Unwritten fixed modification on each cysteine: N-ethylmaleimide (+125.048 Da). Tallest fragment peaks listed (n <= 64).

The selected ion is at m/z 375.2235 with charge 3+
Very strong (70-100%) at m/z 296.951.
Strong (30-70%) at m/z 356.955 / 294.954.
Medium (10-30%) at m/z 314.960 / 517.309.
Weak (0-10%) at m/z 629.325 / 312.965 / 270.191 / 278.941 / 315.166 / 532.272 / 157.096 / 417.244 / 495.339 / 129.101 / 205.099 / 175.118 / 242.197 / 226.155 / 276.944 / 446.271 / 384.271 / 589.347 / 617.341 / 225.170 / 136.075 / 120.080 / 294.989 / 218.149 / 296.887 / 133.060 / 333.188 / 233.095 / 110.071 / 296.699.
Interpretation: RIPKPDLER
ID confidence: 90%
Chemical formula: C49H86N16O14
Precursor mass error: -2.0 ppm
Share of listed intensity explained: 14%
Backbone bonds with an ion: 5 of 8
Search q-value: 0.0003
Observed mass: 1122.649 Da
Residues the ladder does not order: R1-I2, P3-K4, L7-E8
Fragment matches:
175.118: y1
417.244: y3
532.272: y4
629.325: y5
315.166: y5++
270.191: b2
495.339: b4
296.699: b5++
242.197: a2

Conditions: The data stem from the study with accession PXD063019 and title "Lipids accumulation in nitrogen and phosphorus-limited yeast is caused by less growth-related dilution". The study covers Yarrowia lipolytica and Rhodotorula toruloides. Sample details: strain: IFO0880; material: cells; method: label-free data-dependent acquisition, Orbitrap Fusion Lumos. Protease: trypsin. MS/MS fragmentation: HCD.